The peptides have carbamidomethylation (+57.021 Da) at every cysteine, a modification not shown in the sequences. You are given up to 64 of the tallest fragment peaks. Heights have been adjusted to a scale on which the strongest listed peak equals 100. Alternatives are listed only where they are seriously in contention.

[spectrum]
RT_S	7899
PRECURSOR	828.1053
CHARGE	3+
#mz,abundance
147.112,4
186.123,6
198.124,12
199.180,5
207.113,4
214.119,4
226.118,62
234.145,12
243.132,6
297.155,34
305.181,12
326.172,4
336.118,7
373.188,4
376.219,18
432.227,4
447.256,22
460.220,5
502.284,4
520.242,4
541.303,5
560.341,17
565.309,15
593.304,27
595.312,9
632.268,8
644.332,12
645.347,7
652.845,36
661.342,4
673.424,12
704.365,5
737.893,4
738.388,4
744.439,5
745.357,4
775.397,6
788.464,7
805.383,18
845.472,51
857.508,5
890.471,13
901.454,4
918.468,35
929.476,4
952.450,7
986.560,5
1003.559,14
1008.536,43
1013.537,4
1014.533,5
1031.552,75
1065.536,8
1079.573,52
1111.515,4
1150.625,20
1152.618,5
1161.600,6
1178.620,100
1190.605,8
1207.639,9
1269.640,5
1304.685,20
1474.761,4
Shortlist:
* LLNDHPDLLFPQAYGDIIAAASK | almost certain
PTMs: none | Formula: C114H176N28O34 | Theoretical neutral mass: 2481.2904 Da | Precursor error: +1.5 ppm | Taxon: Bdellovibrio bacteriovorus | Residues the ladder does not order: L1-H5, P6-D7, G15-D16
Fragment matches: y(1) (147.11), int PQ-28 (198.12), a(2) (199.18), int AAA (214.12), int PQ (226.12), y(2) (234.15), b(5)(2+) (297.16), y(3) (305.18), int PDL (326.17), int YGD (336.12), int FPQ (373.19), y(4) (376.22), y(5) (447.26), int PQAY (460.22), y(6) (560.34), a(5) (565.31), b(5) (593.30), y(12)-18(2+) (595.31), int PQAYGD (632.27), y(13)-17(2+) (644.33), y(13)(2+) (652.85), y(7) (673.42), b(13)(2+) (737.89), b(13)(2+) M+1 (738.39), b(7) (805.38), y(9) (845.47), a(8) (890.47), b(8) (918.47), a(9) (1003.56), y(10) (1008.54), b(9)-18 (1013.54), b(9)-17 (1014.53), b(9) (1031.55), y(11) (1079.57), a(10) (1150.63), b(10)-17 (1161.60), b(10) (1178.62), y(12)-17 (1190.61), y(12) (1207.64), y(13) (1304.69), b(13) (1474.76)

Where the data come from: Sample conditions: organism: Bdellovibrio bacteriovorus; material: cells; extract: whole cell extract; method: Q Exactive, HCD, 120 min gradient. Proteins were subjected to digestion with trypsin. The spectra were recorded with HCD fragmentation.